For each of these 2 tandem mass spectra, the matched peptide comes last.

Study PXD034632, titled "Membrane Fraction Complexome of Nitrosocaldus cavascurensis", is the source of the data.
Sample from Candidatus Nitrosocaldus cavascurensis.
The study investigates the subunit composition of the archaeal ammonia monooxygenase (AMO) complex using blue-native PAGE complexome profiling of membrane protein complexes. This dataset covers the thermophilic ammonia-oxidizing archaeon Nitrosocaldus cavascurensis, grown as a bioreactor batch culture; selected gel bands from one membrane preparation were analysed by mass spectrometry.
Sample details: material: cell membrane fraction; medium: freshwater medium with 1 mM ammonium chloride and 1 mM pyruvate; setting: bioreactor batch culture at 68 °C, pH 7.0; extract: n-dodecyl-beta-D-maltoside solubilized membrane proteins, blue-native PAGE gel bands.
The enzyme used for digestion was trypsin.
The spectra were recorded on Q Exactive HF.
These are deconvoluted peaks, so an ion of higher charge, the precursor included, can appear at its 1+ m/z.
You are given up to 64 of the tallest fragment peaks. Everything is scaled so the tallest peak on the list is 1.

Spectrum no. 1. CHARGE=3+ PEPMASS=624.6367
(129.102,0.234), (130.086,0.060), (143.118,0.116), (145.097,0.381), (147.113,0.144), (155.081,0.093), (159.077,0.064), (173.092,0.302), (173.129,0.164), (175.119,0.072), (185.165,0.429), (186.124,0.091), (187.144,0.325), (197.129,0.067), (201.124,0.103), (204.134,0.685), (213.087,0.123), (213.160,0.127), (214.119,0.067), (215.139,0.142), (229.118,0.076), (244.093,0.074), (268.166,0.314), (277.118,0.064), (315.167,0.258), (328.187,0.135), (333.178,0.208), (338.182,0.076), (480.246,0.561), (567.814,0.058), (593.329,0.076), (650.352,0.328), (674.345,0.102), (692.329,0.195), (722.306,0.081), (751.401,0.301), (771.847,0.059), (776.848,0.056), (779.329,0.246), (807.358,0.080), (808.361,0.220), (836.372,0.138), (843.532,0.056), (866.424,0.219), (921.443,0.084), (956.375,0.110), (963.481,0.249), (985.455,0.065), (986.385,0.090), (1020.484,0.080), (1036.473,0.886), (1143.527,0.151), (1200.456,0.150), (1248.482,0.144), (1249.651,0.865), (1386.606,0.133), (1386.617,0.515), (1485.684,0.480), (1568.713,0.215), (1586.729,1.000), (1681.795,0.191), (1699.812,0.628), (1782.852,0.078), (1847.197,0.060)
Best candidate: ATLTVNETGPDTGIFEGK + a sodium ion in place of a proton (+21.982 Da) (site open) (highly likely)
Taxon: Candidatus Nitrosocaldus
Fragment ions:
mz,ion
1586.729,y15
204.134,y2
1699.812,y16
480.246,y4
1386.617,y13
1485.684,y14
145.097,a2
650.352,y6
187.144,int TL-CO
268.166,b3-H2O
173.092,b2
751.401,y7
315.167,y3-H2O
963.481,y9
129.102,y1-H2O
866.424,y8
1568.713,y15-H2O
333.178,y3
1681.795,y16-H2O
173.129,int TV-CO
147.113,y1
215.139,int TL
213.087,int PD
201.124,int TV
155.081,b2-H2O
186.124,y2-H2O
1782.852,y17-H2O
593.329,y5
214.119,int VN
197.129,int TL-H2O
277.118,int FE
159.077,int TG
130.086,y1-NH3

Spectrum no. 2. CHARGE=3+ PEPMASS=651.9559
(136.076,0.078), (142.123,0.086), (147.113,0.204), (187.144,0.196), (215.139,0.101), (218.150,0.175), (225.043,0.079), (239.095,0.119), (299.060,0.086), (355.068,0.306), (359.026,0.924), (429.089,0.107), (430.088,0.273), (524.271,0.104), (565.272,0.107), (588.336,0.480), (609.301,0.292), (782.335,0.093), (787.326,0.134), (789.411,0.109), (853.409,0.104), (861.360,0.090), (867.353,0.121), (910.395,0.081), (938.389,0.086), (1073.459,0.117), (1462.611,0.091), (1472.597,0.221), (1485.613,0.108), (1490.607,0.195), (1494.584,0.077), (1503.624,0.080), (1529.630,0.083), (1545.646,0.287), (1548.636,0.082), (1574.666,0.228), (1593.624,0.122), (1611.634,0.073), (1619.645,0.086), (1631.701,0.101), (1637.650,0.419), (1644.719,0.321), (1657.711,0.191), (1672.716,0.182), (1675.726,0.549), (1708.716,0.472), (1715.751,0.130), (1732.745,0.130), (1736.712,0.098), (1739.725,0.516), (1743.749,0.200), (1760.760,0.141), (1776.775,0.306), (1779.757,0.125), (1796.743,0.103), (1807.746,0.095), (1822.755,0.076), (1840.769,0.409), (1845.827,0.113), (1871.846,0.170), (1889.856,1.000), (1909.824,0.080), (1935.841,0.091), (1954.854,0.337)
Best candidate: LTTAQQEGAYGSGTSM(ox)VAK with a calcium ion in place of two protons (+37.947 Da) (unlocalised) (highly likely)
Taxon: Candidatus Nitrosocaldus
Fragment ions:
mz,ion
1675.726,y17-CH4SO
1739.725,y17
588.336,y6-CH4SO
1708.716,a17
1637.650,b16
1840.769,y18
1776.775,y18-CH4SO
1472.597,b15-H2O
147.113,y1
1743.749,b18-CH4SO
187.144,a2
1490.607,b15
1672.716,b17-CH4SO
218.150,y2
1779.757,a18
867.353,b8
789.411,y9-CH4SO
853.409,y9
215.139,b2
1736.712,b17
1807.746,b18
1462.611,a15
861.360,y17-H2O^2+
938.389,b9
1619.645,b16-H2O
910.395,a9
136.076,Imm-Y
1822.755,y18-H2O